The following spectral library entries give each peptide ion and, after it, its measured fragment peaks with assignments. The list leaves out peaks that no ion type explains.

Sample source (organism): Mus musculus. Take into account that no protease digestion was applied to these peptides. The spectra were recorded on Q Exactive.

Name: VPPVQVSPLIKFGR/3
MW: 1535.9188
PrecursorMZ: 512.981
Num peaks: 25
120.081 12 immonium F
169.134 25 a2
175.119 2 y1
183.149 4 internal-PL-CO
197.128 15 b2
200.139 3 internal-VQ-CO
211.144 3 internal-PL
228.134 4 internal-VQ
325.187 12 internal-PVQ
379.208 9 y3
422.240 2 internal-PPVQ
424.256 3 internal-PVQV
507.304 13 y4
511.288 2 internal-PVQVS
563.844 3 y10-H2O++
608.341 4 internal-PPVQVS
620.390 7 y5
830.529 20 y7
917.554 20 b9
1016.626 9 y9
1127.649 14 y10-NH3
1144.682 16 y10
1243.761 6 y11
1340.805 43 y12
1437.858 100 y13
P(correct): 0.99

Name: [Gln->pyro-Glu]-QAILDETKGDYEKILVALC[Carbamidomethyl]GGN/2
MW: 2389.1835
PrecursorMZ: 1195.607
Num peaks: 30
133.043 16 immonium C(cam)
136.075 36 immonium Y
218.060 17 internal-C[Carbamidomethyl]G
274.123 18 internal-LC[Carbamidomethyl]
275.079 22 internal-C[Carbamidomethyl]GG
296.160 29 b3
345.158 21 internal-ALC[Carbamidomethyl]
381.250 13 a4
390.106 21 y4-NH3
407.133 100 y4
409.244 22 b4
459.203 23 internal-LDET
520.218 47 y5
524.269 27 b5
591.253 77 y6
690.321 29 y7
754.370 18 b7
803.407 27 y8
1054.501 39 b10
1336.667 17 y12
1346.616 27 b12
1474.695 17 b13
1508.723 33 y14
1569.793 19 b14-H2O
1587.808 30 b14
1636.817 18 y15
1700.875 27 b15
1799.946 92 b16
1866.916 28 y17
1984.045 14 b18
P(correct): 0.90